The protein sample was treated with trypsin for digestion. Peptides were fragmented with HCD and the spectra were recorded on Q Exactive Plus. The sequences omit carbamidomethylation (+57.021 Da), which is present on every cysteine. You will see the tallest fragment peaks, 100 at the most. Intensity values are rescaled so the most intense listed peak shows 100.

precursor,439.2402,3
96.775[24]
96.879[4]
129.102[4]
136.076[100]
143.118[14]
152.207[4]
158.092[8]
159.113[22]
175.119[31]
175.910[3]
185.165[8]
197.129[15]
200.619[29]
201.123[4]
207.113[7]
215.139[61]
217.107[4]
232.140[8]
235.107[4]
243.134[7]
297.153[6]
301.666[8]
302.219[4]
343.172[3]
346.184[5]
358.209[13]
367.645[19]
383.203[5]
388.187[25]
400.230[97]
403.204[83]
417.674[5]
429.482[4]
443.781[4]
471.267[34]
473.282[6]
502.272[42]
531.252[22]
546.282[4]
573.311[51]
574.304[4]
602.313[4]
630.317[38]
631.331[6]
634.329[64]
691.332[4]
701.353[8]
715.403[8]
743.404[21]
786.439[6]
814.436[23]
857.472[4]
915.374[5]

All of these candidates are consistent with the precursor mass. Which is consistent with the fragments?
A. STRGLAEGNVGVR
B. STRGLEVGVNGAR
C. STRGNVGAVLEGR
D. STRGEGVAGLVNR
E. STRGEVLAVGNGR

E: STRGEVLAVGNGR. The counts of b and y ions that match are 1 for A, 3 for B, 2 for C, 2 for D and 10 for E.

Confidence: 0.99
Ions assigned:
ion	m/z
y4	403.20
y6	573.31
y5	502.27
b6	630.32
y1	175.12
b8	814.44
b5	531.25
b7	743.40
y2	232.14
y1-NH3	158.09
y3	346.18
internal RGE	343.17